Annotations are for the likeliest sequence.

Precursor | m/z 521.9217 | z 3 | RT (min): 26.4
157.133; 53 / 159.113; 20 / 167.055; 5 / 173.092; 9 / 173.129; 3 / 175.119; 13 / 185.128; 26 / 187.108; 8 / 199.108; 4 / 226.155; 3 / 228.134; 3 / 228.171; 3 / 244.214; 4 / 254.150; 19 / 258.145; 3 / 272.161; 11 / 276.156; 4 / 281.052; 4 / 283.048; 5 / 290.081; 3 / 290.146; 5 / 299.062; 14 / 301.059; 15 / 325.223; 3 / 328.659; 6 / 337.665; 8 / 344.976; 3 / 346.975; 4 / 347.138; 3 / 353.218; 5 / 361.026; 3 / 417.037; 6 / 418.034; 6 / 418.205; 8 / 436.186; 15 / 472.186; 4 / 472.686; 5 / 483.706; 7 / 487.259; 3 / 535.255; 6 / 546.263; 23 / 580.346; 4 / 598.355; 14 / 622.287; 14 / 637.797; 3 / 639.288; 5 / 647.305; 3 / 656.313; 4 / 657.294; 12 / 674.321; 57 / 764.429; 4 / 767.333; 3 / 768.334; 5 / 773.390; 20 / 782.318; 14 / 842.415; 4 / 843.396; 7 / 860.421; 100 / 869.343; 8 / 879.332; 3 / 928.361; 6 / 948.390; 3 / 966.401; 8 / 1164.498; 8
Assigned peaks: 276.156 = y2 +EK, 436.186 = y3 +C[+57.0215], 535.255 = y4 +V, 622.287 = y5 +S, 782.318 = y6 +C[+57.0215], 869.343 = y7 +S, 966.401 = y8 +P, 483.706 = y8++, 1164.498 = y10 +PT, 173.092 = b2 +AT, 272.161 = b3 +V, 598.355 = b6 +KPT, 258.145 = y2-H2O, 948.390 = y8-H2O, 637.797 = y11-H2O++, 254.150 = b3-H2O, 580.346 = b6-H2O, 764.429 = b8-H2O, 325.223 = int. VKP, 347.138 = int. C[+57.0215]SV
Best match: ATVKPTPSC[+57.0215]SVC[+57.0215]EK, 0.99
Modified residues: carbamidomethylation on C9 and carbamidomethylation on C12
Source protein: Galactose/N-acetyl-D-galactosamine lectin heavy subunit 2 (hgl2, P23502)
Species: Entamoeba histolytica
Measured neutral mass: 1562.743 Da
Probable co-eluting peptide: ALSVQQQDR, 2+, precursor 522.77. Ions: 175.119 = y1, 185.128 = b2, 290.146 = y2, 418.205 = y3, 546.263 = y4, 674.321 = y5, 773.390 = y6, 860.421 = y7

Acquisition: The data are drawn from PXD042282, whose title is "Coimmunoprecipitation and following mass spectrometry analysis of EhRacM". The sample originates from Entamoeba histolytica HM-1:IMSS. Digested with trypsin. Data acquired on Orbitrap Fusion Lumos.